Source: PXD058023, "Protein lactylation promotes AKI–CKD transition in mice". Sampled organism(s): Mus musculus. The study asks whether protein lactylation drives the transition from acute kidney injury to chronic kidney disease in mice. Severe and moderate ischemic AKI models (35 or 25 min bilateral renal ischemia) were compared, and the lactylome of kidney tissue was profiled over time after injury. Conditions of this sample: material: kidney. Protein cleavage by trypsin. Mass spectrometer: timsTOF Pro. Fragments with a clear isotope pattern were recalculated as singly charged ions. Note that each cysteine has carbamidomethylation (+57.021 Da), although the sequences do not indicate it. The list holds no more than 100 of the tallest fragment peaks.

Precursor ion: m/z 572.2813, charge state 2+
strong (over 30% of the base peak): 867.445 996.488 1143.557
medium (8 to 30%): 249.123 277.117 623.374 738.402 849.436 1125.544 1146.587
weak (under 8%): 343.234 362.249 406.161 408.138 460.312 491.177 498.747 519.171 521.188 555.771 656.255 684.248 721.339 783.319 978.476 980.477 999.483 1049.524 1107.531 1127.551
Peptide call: FEEDYVK(hib)K
ID confidence: probable, 85%
Chemical formula: C53H78N10O18 | Monoisotopic mass: 1142.5496 Da | Mass error: -1.3 ppm | Share of listed intensity explained: 86% | Cleavages seen: 6 of 7 | Observed mass: 1142.548 Da | Order not fixed by the main ion series: K7-K8
Peak labels: a2 = 249.123, b2 = 277.117, y2-H2O = 343.234, b3 = 406.161, internal EDY = 408.138, y3 = 460.312, y7++ = 498.747, b4 = 521.188, y4 = 623.374, a5 = 656.255, b5 = 684.248, y5 = 738.402, b6 = 783.319, y6-H2O = 849.436, y6 = 867.445, y7-H2O = 978.476, y7 = 996.488, p = 1143.557